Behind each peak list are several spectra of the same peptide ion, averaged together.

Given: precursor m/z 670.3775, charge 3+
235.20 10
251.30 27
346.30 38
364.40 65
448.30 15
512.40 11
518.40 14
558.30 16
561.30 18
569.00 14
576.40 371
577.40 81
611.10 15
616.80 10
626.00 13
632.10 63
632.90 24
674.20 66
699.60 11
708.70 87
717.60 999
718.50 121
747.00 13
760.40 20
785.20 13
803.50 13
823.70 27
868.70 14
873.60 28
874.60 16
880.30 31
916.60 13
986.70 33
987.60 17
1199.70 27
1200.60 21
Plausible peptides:
  HLIPDPHNVILELSLNGK (good, 90%)
Modifications: none | Chemical formula: C91H149N25O26 | Monoisotopic mass: 2008.1106 Da
Identified fragments: y13++ at 717.60, b5 at 576.40, y13-H2O++ at 708.70, b5 isotope at 577.40, b3 at 364.40, b3-H2O at 346.30, y9 at 986.70, y16++ at 880.30, y8 at 873.60, y11 at 1199.70, y15++ at 823.70, b2 at 251.30, y11 isotope at 1200.60, y7 at 760.40, y9 isotope at 987.60, y8 isotope at 874.60, y5 at 518.40

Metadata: Organism: Schizosaccharomyces pombe. Fragment ions were generated by CID. Fragment m/z values are accurate only to about 0.5.